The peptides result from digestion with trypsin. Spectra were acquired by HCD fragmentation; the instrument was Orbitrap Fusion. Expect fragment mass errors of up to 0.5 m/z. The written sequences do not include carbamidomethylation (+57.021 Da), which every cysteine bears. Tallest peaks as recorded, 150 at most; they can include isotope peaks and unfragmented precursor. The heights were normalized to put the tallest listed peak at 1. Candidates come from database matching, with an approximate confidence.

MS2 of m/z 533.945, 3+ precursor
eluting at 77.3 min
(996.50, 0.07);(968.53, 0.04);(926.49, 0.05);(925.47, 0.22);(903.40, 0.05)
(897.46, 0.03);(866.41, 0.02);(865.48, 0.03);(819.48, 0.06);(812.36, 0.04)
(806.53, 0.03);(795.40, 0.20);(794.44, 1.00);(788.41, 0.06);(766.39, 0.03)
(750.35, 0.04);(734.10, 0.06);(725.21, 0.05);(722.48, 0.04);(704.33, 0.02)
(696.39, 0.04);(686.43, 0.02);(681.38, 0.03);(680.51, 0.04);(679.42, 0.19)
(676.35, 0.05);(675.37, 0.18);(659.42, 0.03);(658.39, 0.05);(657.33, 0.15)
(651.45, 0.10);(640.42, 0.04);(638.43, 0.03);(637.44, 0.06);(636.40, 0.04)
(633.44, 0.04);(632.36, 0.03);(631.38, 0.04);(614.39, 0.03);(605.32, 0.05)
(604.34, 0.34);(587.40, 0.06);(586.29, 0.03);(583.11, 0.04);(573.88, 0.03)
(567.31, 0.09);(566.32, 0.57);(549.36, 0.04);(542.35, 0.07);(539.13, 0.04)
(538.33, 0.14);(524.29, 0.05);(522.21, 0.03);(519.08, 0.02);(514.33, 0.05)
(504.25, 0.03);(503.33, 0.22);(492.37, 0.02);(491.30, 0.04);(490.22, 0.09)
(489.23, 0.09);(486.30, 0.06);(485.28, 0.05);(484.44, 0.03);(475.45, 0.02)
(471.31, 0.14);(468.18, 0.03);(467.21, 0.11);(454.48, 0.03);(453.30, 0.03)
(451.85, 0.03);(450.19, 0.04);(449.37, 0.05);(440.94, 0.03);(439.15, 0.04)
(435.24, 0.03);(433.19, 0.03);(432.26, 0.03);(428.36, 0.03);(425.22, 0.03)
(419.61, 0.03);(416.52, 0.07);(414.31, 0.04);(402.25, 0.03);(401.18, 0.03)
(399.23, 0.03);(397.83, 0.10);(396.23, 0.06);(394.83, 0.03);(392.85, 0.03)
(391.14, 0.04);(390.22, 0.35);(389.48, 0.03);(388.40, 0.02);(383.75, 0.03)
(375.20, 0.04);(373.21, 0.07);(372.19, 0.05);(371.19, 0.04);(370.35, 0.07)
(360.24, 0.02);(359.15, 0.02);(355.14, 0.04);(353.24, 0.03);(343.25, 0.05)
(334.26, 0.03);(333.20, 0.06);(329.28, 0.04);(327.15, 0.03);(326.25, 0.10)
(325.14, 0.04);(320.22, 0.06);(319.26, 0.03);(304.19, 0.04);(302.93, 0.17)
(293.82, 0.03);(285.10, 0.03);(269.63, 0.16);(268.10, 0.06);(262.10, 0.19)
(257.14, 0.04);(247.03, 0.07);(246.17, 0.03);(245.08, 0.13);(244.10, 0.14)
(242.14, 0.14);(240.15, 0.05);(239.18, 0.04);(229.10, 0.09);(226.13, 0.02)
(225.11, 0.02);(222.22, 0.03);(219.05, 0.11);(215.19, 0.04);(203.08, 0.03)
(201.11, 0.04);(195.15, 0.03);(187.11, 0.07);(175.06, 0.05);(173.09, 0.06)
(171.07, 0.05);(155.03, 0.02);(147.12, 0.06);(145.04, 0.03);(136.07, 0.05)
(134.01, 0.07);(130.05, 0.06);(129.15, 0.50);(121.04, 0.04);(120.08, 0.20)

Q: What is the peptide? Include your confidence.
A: YRFVIDMATLKQD
ID confidence: 99%
Competing matches: none

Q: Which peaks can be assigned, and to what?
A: imm F at 120.08, y1 at 134.01, y2-H2O at 244.10, y2 at 262.10, y5^2 at 302.93, b2 at 320.22, y3 at 390.22, y3+i at 391.14, b6^2 at 397.83, b3 at 467.21, b3+i at 468.18, y4 at 503.33, y4+i at 504.25, a4 at 538.33, b4 at 566.32, y5 at 604.34, y5+i at 605.32, a5 at 651.45, y6-H2O at 657.33, y6 at 675.37, y6+i at 676.35, b5 at 679.42, b5+i at 680.51, b6 at 794.44, b6+i at 795.40, b7 at 925.47, b7+i at 926.49, b8 at 996.50

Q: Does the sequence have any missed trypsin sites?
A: 2; cleavage was missed after R2 and K11.

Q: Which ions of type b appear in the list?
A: b2, b3, b4, b5, b6, b7 and b8.